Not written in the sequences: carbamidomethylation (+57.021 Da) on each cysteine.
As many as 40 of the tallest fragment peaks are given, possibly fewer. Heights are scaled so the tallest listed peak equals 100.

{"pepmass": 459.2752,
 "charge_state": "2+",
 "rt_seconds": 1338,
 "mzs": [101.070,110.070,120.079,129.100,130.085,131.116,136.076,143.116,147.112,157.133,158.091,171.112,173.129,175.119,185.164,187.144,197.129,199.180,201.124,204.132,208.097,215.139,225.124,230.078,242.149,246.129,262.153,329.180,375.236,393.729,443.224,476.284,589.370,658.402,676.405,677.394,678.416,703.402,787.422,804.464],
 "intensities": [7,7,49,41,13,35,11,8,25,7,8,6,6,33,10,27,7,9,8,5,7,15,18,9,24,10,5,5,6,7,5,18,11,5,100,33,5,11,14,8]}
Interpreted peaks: y1 +R at 175.119; y2 +S at 262.153; y3 +L at 375.236; y4 +T at 476.284; y5 +L at 589.370; y6 +S at 676.405; y7 +Q at 804.464; b2 +LQ at 242.149; b3 +S at 329.180; y1-NH3 at 158.091; y7-NH3 at 787.422; y7-H2O++ at 393.729; b2-NH3 at 225.124; internal SL-CO at 173.129; internal LT-CO at 187.144; internal LT-H2O at 197.129; internal SL at 201.124; internal LT at 215.139; immonium Q at 101.070
Rank 1: LQSLTLSR, almost certain, 99%
Modified residues: none | Calculated mass: 916.5342 Da | Mass error: +1.8 ppm | Share of listed intensity explained: 51% | Order not fixed by the main ion series: none

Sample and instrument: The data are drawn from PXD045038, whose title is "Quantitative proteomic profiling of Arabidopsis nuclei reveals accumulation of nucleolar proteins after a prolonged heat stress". Source species: Arabidopsis thaliana. The study asks how heat stress changes the nuclear proteome of Arabidopsis seedlings. Nuclei were isolated from 15-day-old Col-0 seedlings at 22 °C, after 37 °C for 4 h or 24 h, and after 24 h recovery at 22 °C, with three biological replicates each, and analysed by label-free quantification. Recorded for this sample: strain: Col-0; material: seedling nuclei; time: 15-day-old seedlings; medium: MS medium with 1% sucrose; extract: nuclear protein extract. The proteins were cleaved with trypsin. Source instrument: Q Exactive Plus.